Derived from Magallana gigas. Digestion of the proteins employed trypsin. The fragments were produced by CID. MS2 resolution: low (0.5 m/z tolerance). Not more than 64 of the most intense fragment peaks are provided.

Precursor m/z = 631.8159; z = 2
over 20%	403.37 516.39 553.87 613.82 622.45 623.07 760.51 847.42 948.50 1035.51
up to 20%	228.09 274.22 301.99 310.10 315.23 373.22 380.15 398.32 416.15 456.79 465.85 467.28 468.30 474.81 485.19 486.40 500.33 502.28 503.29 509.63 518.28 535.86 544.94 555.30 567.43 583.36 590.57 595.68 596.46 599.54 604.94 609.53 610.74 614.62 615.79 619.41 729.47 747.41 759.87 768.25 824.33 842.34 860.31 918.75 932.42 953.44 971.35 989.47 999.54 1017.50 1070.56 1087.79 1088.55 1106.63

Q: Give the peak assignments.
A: precursor-H2O(2+) 623.07, y7 847.42, y9 1035.51, y3 403.37, y8 948.50, y6 760.51, y10(2+) 553.87, y4 516.39, y2 274.22, b9 860.31, y10-H2O(2+) 544.94, b6 503.29, y10 1106.63, b10 989.47, b11 1088.55, b8 747.41, b5-H2O 398.32, y9(2+) 518.28, b4 315.23, b6-H2O 485.19, b9-H2O 842.34, b11-H2O 1070.56, b3 228.09, y8(2+) 474.81, y9-H2O 1017.50

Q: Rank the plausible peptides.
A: GVASTSEDIEVR (prob. 99%)